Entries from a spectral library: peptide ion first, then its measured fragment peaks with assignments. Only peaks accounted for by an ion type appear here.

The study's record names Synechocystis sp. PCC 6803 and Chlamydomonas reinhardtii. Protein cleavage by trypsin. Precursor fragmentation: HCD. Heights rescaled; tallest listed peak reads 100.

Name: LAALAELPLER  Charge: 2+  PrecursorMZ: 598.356
157.133	41	a2
175.119	17	y1
185.128	85	b2
211.144	7	LP internal
256.165	67	b3
314.171	10	LAE internal
327.202	9	AALA internal
341.254	9	a4
369.249	8	b4
385.209	4	ALAE internal
497.270	18	y4-NH3
514.298	47	y4
627.380	31	y5
738.418	8	y6-H2O
756.422	46	y6
827.459	100	y7
940.543	30	y8
1011.577	42	y9
1082.620	11	y10
ID confidence: firm, 99%

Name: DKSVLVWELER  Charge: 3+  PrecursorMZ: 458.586
158.092	6	y1-NH3
159.091	100	imm(W)
175.119	35	y1
226.118	6	b2-H2O
244.128	6	b2
287.135	10	y2-NH3
300.192	7	SVL internal
304.161	18	y2
313.150	7	b3-H2O
316.129	6	WE internal
331.161	5	b3
358.173	16	y5-NH3++
400.218	5	y3-NH3
402.234	5	a4
412.218	4	b4-H2O
417.245	49	y3
430.228	11	b4
515.319	8	a5
525.300	10	b5-H2O
528.279	20	y4-H2O
543.312	24	b5
546.287	72	y4
614.389	5	a6
642.381	18	b6
715.340	6	y5-NH3
732.365	94	y5
831.436	9	y6
ID confidence: firm, 99%